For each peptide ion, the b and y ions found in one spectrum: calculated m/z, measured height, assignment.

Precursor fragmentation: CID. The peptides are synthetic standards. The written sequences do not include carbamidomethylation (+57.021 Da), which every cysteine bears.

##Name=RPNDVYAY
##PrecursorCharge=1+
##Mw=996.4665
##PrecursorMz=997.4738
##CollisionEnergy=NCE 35
368.2041, 5 b3;
483.2310, 100 b4;
582.2994, 13 b5;
745.3628, 12 b6;
816.3999, 61 b7;
841.3727, 6 y7

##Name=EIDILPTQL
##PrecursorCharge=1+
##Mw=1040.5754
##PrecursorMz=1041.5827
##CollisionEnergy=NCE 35
358.1609, 1 b3;
361.2082, 2 y3;
458.2609, 100 y4;
471.2449, 6 b4;
571.3450, 24 y5;
584.3290, 9 b5;
681.3818, 2 b6;
684.4291, 7 y6;
782.4294, 7 b7;
799.4560, 3 y7;
910.4880, 49 b8

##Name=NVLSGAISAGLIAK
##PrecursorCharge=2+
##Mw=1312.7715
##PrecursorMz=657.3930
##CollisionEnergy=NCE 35
214.1186, 11 b2;
218.1499, 4 y2;
327.2027, 19 b3;
331.2340, 9 y3;
386.7500, 1 y8^2;
414.2347, 12 b4;
444.3181, 15 y4;
471.2562, 5 b5;
494.2953, 11 y11^2;
501.3395, 28 y5;
542.2933, 24 b6;
550.8373, 23 y12^2;
572.3766, 27 y6;
600.3715, 11 y13^2;
742.4094, 14 b8;
772.4927, 28 y8;
813.4465, 14 b9;
843.5298, 12 y9;
870.4680, 16 b10;
900.5513, 35 y10;
983.5520, 15 b11;
987.5833, 100 y11;
1096.6361, 13 b12;
1100.6674, 55 y12;
1167.6732, 10 b13

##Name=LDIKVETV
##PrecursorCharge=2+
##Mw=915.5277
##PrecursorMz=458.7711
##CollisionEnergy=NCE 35
219.1339, 16 y2;
229.1183, 45 b2;
235.6523, 3 b4^2;
342.2024, 9 b3;
344.7156, 4 y6^2;
348.1765, 2 y3;
400.2316, 18 b7^2;
402.2291, 2 y7^2;
447.2449, 3 y4;
470.2973, 3 b4;
569.3657, 5 b5;
575.3399, 31 y5;
688.4240, 100 y6;
698.4083, 26 b6;
799.4560, 42 b7;
803.4509, 17 y7

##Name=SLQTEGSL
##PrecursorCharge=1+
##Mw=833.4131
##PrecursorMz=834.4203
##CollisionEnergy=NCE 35
276.1554, 6 y3;
329.1819, 4 b3;
405.1980, 6 y4;
430.2296, 13 b4;
506.2457, 38 y5;
559.2722, 52 b5;
616.2937, 42 b6;
634.3043, 41 y6;
703.3257, 100 b7

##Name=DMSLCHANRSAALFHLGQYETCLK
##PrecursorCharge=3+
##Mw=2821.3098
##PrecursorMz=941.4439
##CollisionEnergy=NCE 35
325.6625, 1 y5^2;
334.1067, 1 b3;
420.2275, 4 y3;
447.1908, 1 b4;
521.2752, 12 y4;
543.2344, 3 b9^2;
556.2762, 2 y9^2;
586.7504, 2 b10^2;
607.2214, 3 b5;
622.2690, 11 b11^2;
624.8057, 16 y10^2;
650.3178, 8 y5;
657.7875, 47 b12^2;
698.3399, 11 y11^2;
714.3295, 52 b13^2;
744.2803, 4 b6;
754.8820, 5 y12^2;
787.8638, 46 b14^2;
790.4005, 8 y13^2;
813.3811, 14 y6;
815.3174, 6 b7;
825.9191, 9 y14^2;
856.3932, 67 b15^2;
869.4351, 7 y15^2;
912.9352, 49 b16^2;
929.3604, 12 b8;
998.4612, 100 y8;
1004.5071, 8 y17^2;
1005.4753, 20 b18^2;
1040.0256, 8 y18^2;
1085.4615, 3 b9;
1087.0070, 7 b19^2;
1108.5551, 13 y19^2;
1111.5452, 51 y9;
1151.5282, 35 b20^2;
1172.4935, 6 b10;
1188.5704, 15 y20^2;
1202.0521, 8 b21^2;
1243.5306, 5 b11;
1245.1124, 4 y21^2;
1248.6041, 28 y10;
1282.0674, 15 b22^2;
1288.6284, 6 y22^2;
1314.5677, 7 b12;
1338.6094, 21 b23^2;
1354.1487, 1 y23^2;
1395.6726, 12 y11;
1427.6519, 14 b13;
1508.7566, 2 y12;
1574.7202, 22 b14;
1711.7792, 1 b15

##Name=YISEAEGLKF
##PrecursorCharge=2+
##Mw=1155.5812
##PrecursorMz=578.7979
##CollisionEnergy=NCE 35
166.0863, 5 y1;
277.1547, 28 b2;
294.1812, 30 y2;
297.1683, 13 y5^2;
364.1867, 6 b3;
397.2082, 2 y7^2;
407.2653, 5 y3;
440.7242, 2 y8^2;
464.2867, 10 y4;
493.2293, 5 b4;
496.2584, 24 b9^2;
497.2662, 2 y9^2;
564.2664, 9 b5;
593.3293, 5 y5;
664.3665, 9 y6;
693.3090, 6 b6;
750.3304, 4 b7;
793.4091, 6 y7;
863.4146, 61 b8;
880.4411, 100 y8;
991.5095, 34 b9;
993.5251, 2 y9

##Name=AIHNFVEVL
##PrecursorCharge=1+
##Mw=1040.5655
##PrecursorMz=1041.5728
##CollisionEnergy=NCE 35
436.2303, 3 b4;
583.2987, 11 b5;
682.3671, 21 b6;
811.4097, 35 b7;
857.4516, 8 y7;
910.4781, 100 b8

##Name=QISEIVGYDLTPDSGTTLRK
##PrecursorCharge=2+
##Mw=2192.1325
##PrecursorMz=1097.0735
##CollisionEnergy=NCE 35
416.2980, 1 y3;
458.2245, 4 b4;
517.3456, 4 y4;
571.3086, 3 b5;
618.3933, 1 y5;
652.3463, 9 y12^2;
670.3770, 5 b6;
675.4148, 5 y6;
727.3985, 4 b7;
762.4468, 92 y7;
811.9229, 10 y15^2;
868.4649, 12 y16^2;
877.4738, 5 y8;
890.4618, 5 b8;
932.9862, 6 y17^2;
974.5266, 100 y9;
976.5022, 27 y18^2;
1005.4888, 12 b9;
1024.0208, 17 b19^2;
1033.0442, 8 y19^2;
1075.5742, 44 y10;
1118.5729, 4 b10;
1188.6583, 56 y11;
1219.6205, 13 b11;
1303.6852, 35 y12;
1431.7002, 6 b13;
1466.7485, 18 y13;
1523.7700, 73 y14;
1622.8384, 27 y15;
1735.9225, 4 y16;
1951.9971, 3 y18

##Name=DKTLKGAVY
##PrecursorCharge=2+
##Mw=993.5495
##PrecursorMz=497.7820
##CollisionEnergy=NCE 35
182.0812, 45 y1;
244.1292, 31 b2;
269.1552, 3 y5^2;
281.1496, 15 y2;
325.6972, 2 y6^2;
345.1768, 12 b3;
357.7109, 8 b7^2;
407.2451, 38 b8^2;
409.2082, 4 y4;
440.2686, 66 y8^2;
458.2609, 31 b4;
537.3031, 17 y5;
586.3559, 18 b5;
643.3774, 2 b6;
650.3872, 38 y6;
714.4145, 17 b7;
751.4349, 100 y7;
813.4828, 79 b8